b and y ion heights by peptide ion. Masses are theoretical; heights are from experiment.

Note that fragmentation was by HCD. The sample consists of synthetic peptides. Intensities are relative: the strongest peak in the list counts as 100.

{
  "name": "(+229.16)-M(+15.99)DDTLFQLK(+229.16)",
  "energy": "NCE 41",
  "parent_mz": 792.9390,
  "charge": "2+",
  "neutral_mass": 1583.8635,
  "mass": [1208.672,1096.518,1093.646,978.619,968.460,877.571,764.487,708.307,617.418,607.260,492.233,489.360,377.206,376.276],
  "RelativeIntensity": [6,2,7,19,2,26,36,6,39,9,3,63,4,100],
  "assignment": ["y8","b7","y7","y6","b6","y5","y4","b4","y3","b3","b2","y2","b1","y1"]
}

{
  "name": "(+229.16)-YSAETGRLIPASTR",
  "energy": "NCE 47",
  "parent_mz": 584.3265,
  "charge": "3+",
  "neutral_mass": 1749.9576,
  "mass": [838.414,788.930,781.393,757.457,694.890,680.345,679.873,659.372,644.373,636.357,610.845,554.303,551.303,536.317,531.289,497.761,485.793,480.266,434.236,393.234,363.199,276.167,266.148,175.119],
  "RelativeIntensity": [9,2,8,14,2,36,3,3,14,2,9,12,33,9,89,44,3,33,18,31,13,12,6,100],
  "assignment": ["b6","b13²⁺","b5","y7","b11²⁺","b4","y13²⁺","b10²⁺","y6","y12²⁺","b9²⁺","b8²⁺","b3","y10²⁺","y5","b7²⁺","y9²⁺","b2","y4","b1","y3","y2","y5²⁺","y1"]
}

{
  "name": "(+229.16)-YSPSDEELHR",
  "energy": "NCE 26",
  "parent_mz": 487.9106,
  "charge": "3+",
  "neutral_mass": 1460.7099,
  "mass": [1150.547,1037.463,982.459,908.420,885.406,798.374,779.377,683.347,664.350,644.306,554.305,535.249,491.733,480.266,425.262,399.691,393.234,342.177,312.178,277.656,213.135,175.119,156.593],
  "RelativeIntensity": [7,18,2,23,18,38,63,32,33,7,53,2,10,100,51,20,9,16,40,8,11,25,7],
  "assignment": ["b8","b7","y8","b6","y7","y6","b5","y5","b4","b9²⁺","y4","y9²⁺","y8²⁺","b2","y3","y6²⁺","b1","y5²⁺","y2","y4²⁺","y3²⁺","y1","y2²⁺"]
}

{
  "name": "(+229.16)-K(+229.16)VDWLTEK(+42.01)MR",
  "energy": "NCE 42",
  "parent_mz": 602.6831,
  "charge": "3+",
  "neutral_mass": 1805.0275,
  "mass": [1219.614,1120.546,1005.519,987.603,819.439,816.465,801.523,750.945,706.355,665.892,605.308,601.371,550.847,494.305,476.265,401.265,343.752,306.159,294.218,175.119],
  "RelativeIntensity": [3,3,16,1,6,2,4,2,9,6,4,5,10,11,10,100,4,4,12,25],
  "assignment": ["y9","y8","y7","b4","y6","b9²⁺","b3","b8²⁺","y5","b7²⁺","y4","b6²⁺","b5²⁺","b4²⁺","y3","b3²⁺","b2²⁺","y2","b1²⁺","y1"]
}

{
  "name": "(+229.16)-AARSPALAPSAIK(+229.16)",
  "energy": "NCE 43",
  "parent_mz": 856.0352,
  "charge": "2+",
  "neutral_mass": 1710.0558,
  "mass": [1335.795,1096.693,967.589,896.552,815.519,783.467,744.482,647.429,615.378,576.340,560.397,528.346,489.360,484.298,448.779,376.276,372.244,301.207],
  "RelativeIntensity": [7,9,10,11,13,11,60,7,11,13,17,38,27,9,6,100,36,55],
  "assignment": ["b12","y9","b8","b7","y6","b6","y5","y4","b4","b10²⁺","y3","b3","y2","b8²⁺","b7²⁺","y1","b2","b1"]
}

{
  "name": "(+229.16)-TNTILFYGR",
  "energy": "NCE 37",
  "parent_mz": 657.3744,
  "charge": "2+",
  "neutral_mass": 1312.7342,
  "mass": [1082.608,983.531,919.545,869.488,772.477,768.440,659.393,655.356,546.308,542.272,445.261,435.248,395.204,331.218,232.140,175.119],
  "RelativeIntensity": [7,33,42,17,100,14,84,26,67,17,19,5,14,23,15,63],
  "assignment": ["b7","y8","b6","y7","b5","y6","b4","y5","b3","y4","b2","y7²⁺","y3","b1","y2","y1"]
}

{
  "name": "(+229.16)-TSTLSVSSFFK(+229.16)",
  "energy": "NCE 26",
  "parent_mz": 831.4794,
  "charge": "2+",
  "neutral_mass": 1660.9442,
  "mass": [1331.741,1286.683,1244.709,1143.661,1139.615,1030.577,992.546,943.545,905.514,844.477,818.482,757.445,719.414,670.413,632.382,523.344,519.298,418.250,376.276,331.218],
  "RelativeIntensity": [37,30,18,32,20,75,17,34,30,100,52,34,49,25,61,41,41,25,78,45],
  "assignment": ["y10","b10","y9","y8","b9","y7","b8","y6","b7","y5","b6","y4","b5","y3","b4","y2","b3","b2","y1","b1"]
}

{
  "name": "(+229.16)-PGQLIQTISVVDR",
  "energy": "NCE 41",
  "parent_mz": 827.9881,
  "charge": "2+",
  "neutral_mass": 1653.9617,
  "mass": [1328.753,1167.693,1143.673,1030.589,967.577,917.505,866.530,789.446,738.471,688.399,625.387,575.315,512.303,488.283,389.214,384.244,290.146,175.119],
  "RelativeIntensity": [5,6,6,10,14,11,20,7,39,3,54,11,57,6,7,17,8,100],
  "assignment": ["y12","b9","y10","y9","b7","y8","b6","y7","b5","y6","b4","y5","b3","y4","y3","b2","y2","y1"]
}

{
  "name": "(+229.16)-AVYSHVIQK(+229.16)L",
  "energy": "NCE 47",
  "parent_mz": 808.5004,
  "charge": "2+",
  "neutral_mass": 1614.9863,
  "mass": [886.498,787.430,730.502,650.371,617.418,563.339,489.360,400.276,301.207],
  "RelativeIntensity": [12,35,13,52,22,55,16,51,100],
  "assignment": ["b6","b5","y4","b4","y3","b3","y2","b2","b1"]
}

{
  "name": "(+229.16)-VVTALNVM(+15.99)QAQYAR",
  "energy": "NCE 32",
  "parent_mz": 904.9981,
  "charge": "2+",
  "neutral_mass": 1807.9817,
  "mass": [1480.758,1400.777,1381.689,1280.642,1272.718,1209.604,1201.681,1096.520,1073.623,982.477,926.587,883.409,827.519,736.374,713.476,608.315,600.392,537.278,529.355,428.307,409.219,329.239,246.156,175.119],
  "RelativeIntensity": [7,2,7,4,1,4,2,5,3,2,23,3,32,10,32,7,40,5,36,59,7,100,6,25],
  "assignment": ["y13","b11","y12","y11","b10","y10","b9","y9","b8","y8","b7","y7","b6","y6","b5","y5","b4","y4","b3","b2","y3","b1","y2","y1"]
}

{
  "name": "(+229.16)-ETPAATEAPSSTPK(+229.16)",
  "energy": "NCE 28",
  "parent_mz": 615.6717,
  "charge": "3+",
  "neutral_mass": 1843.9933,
  "mass": [1184.600,1000.515,929.478,916.530,845.493,800.435,748.440,699.387,661.408,628.350,609.332,574.376,473.328,460.260,458.769,423.250,376.276,359.213,287.692,237.168],
  "RelativeIntensity": [1,65,27,3,61,11,14,28,14,13,1,14,100,8,10,69,6,1,1,8],
  "assignment": ["b10","b8","b7","y7","y6","b6","y5","b5","y4","b4","y10²⁺","y3","y2","b2","y7²⁺","y6²⁺","y1","b1","y3²⁺","y2²⁺"]
}